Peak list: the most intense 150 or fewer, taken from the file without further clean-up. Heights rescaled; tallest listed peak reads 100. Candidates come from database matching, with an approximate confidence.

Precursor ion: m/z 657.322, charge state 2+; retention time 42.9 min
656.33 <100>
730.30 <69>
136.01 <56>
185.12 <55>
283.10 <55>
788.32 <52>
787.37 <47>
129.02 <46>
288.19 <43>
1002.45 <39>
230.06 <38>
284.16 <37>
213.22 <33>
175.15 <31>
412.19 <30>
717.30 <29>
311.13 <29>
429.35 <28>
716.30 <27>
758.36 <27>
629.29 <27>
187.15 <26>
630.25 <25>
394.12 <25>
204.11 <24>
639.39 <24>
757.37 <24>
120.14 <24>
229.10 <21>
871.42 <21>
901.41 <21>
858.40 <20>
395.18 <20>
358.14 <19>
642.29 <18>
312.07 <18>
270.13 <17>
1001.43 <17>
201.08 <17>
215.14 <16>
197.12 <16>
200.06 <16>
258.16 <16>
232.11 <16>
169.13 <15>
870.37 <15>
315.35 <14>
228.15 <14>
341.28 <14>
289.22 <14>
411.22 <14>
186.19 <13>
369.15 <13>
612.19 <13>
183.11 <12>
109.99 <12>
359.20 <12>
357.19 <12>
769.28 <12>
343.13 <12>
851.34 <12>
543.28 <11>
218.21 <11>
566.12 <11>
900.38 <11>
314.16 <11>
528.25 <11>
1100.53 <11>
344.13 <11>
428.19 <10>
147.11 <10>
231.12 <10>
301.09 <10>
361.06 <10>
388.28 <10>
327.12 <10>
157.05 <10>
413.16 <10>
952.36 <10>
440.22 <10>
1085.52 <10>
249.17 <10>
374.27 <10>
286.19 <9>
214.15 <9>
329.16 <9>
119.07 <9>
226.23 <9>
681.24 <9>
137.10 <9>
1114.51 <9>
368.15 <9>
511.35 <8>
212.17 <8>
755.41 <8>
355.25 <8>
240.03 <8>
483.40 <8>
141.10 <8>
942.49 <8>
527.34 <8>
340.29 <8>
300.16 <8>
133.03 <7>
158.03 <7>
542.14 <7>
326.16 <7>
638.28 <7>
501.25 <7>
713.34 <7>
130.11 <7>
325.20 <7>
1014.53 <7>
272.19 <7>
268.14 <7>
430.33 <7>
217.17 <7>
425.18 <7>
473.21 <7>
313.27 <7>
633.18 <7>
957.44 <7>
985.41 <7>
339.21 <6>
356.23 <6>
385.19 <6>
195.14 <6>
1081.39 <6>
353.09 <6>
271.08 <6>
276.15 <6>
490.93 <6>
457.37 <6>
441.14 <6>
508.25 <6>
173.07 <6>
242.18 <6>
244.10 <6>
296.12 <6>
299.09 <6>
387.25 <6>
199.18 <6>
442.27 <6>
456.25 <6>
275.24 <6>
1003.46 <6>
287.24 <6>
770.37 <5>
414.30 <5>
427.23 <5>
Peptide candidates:
  AQEDDLPADALR - 90%
Mods: none
Theoretical neutral mass: 1312.6259 Da
Explained intensity: 11%
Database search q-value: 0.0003
Measured neutral mass: 1312.629 Da
Stretches of unproven order: A1-Q2, A8-A10
Peak assignments: 175.15 -> y1; 288.19 -> y2; 642.29 -> y6; 755.41 -> y7; 870.37 -> y8; 985.41 -> y9; 1114.51 -> y10; 200.06 -> b2; 329.16 -> b3; 769.28 -> b7; 341.28 -> y3-H2O; 183.11 -> b2-NH3; 311.13 -> b3-H2O; 427.23 -> b4-NH3; 542.14 -> b5-NH3; 301.09 -> a3; 770.37 -> b7 M+1

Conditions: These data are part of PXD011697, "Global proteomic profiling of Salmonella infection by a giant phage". The biological material was derived from Salmonella phage SPN3US. Enzyme used for proteolysis: trypsin. Acquisition instrument: Orbitrap Fusion Lumos. Fragment tolerance: 0.5 m/z.